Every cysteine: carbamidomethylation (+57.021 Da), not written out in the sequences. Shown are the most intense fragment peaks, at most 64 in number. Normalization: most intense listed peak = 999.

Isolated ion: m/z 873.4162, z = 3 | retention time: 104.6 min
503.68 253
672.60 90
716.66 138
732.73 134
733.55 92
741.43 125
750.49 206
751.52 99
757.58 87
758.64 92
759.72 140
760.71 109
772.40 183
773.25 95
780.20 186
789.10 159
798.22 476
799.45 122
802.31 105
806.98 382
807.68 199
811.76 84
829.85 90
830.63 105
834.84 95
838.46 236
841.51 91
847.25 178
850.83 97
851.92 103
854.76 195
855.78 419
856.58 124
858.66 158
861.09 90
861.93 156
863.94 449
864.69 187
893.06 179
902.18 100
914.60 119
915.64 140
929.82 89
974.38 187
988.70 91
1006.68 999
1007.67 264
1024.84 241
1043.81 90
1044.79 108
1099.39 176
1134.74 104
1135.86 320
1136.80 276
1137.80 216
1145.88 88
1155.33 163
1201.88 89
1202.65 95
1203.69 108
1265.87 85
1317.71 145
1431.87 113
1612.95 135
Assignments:
- 757.58: y13^2+
- 798.22: b14-H2O^2+ or b8-H2O
- 806.98: b14^2+
- 855.78: b15^2+
- 902.18: y15^2+
- 974.38: y17^2+
- 1006.68: y9
- 1007.67: y9 isotope
- 1024.84: y18^2+
- 1155.33: b21^2+
Leading candidate: NTEILTGSW[+15.9949]SDQTYPEGTQAIYK (weak, 40%)
Observed mass: 2617.227 Da

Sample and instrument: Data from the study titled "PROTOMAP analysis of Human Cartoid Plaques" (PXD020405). The biological source of the sample is Homo sapiens. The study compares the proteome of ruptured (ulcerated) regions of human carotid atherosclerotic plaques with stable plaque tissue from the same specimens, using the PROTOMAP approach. Sample details: material: carotid atherosclerotic plaque tissue; clinical group: carotid atherosclerosis; method: SDS-PAGE in-gel tryptic digest, label-free LC-MS/MS; fraction: gel band 3. Protein digestion was performed with trypsin. Fragmentation used: CID. MS2 resolution: low (0.5 m/z tolerance).